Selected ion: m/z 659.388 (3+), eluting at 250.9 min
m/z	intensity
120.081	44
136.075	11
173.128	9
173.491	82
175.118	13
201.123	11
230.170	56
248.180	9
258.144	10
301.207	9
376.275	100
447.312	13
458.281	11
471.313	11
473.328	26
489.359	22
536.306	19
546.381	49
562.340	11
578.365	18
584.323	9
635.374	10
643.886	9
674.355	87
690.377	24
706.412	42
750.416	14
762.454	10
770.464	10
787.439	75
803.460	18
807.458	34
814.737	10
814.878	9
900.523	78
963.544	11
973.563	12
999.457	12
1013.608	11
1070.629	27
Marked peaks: y1 (376.275), b4 (674.355), b6 (900.523), b5 (787.439), cleaved tag (230.170), y3 (546.381), y4 (706.412), y5 (807.458), b8 (1070.629), y2 (489.359), b2 (458.281), y7 (963.544), b7 (1013.608), VT internal (201.123), GVT internal (258.144), VT-28 internal (173.128)
Match: (+229.16)-LDTDILLGVTC(+57.02)GLK(+229.16) (firm)
Mods: a TMT 6/10/11-plex tag on the N-terminus, carbamidomethylation on C11 and a TMT 6/10/11-plex tag on K14 | Calculated mass: 1975.1429 Da | Explained intensity: 61% | Bond coverage: 11 of 13 | Observed mass: 1975.142 Da

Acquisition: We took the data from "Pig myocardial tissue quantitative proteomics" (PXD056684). Derived from Sus scrofa domesticus. Sample details: strain: Large White; material: myocardial tissue. The protein sample was treated with trypsin for digestion. Instrument used: Orbitrap Fusion. Fragmentation used: HCD.